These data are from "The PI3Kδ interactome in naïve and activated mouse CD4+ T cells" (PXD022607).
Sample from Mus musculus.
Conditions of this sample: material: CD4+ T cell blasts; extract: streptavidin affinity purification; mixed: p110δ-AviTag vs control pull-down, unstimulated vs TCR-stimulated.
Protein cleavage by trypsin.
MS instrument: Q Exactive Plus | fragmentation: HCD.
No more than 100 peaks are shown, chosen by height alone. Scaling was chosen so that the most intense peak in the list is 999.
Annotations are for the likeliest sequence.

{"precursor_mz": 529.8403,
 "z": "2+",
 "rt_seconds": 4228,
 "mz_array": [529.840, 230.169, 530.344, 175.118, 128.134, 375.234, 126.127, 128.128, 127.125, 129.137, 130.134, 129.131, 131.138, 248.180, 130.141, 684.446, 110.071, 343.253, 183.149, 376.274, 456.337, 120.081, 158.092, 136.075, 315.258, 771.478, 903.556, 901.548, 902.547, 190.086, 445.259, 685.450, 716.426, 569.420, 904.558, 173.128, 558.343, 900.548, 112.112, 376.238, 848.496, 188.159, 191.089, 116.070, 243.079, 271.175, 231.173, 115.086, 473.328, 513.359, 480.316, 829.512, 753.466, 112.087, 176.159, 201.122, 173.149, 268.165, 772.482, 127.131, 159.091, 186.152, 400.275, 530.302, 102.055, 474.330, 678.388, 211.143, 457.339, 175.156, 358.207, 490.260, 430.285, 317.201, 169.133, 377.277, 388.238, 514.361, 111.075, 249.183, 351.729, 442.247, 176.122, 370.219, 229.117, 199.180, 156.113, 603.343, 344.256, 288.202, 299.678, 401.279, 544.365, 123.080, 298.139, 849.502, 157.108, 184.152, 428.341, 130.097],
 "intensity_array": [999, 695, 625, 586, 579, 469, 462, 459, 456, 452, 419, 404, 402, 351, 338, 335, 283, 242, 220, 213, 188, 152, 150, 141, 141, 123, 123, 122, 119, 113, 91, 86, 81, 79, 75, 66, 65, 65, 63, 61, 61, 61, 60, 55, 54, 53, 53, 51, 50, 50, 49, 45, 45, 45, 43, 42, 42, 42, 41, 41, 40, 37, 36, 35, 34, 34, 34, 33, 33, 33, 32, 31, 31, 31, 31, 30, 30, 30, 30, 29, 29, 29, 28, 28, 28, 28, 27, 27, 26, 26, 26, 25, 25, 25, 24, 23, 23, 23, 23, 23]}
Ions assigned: y1 (175.12); y2 (288.20); y3 (375.23); y4 (490.26); y5 (603.34); y6 (716.43); b1 (343.25); b2 (456.34); b3 (569.42); b4 (684.45); b5 (771.48); y1-H2O (157.11); y1-NH3 (158.09); y2-NH3 (271.18); y3-NH3 (358.21); b5-H2O (753.47); a1 (315.26); a2 (428.34); precursor++ (529.84); imm. R-NH3 (112.09); whole tag (230.17); reporter (126.13); reporter (127.13); reporter (127.13); reporter (128.13); reporter (128.13); reporter (129.13); reporter (129.14); reporter (130.13); reporter (130.14); reporter (131.14); y1 M+1 (176.12); whole tag M+1 (231.17); b1 M+1 (344.26); y3 M+1 (376.24); b2 M+1 (457.34); precursor++ M+1 (530.34); b4 M+1 (685.45); b5 M+1 (772.48)
Suggested sequence: [TMT6plex]-LLIDSLR
Conf.: about even, 45%
Lower-ranked matches: [TMT6plex]-LLLDSIR [about even, 45%]; [TMT6plex]-IILDSIR [less likely, 10%]
Precursor neutral mass: 1057.666 Da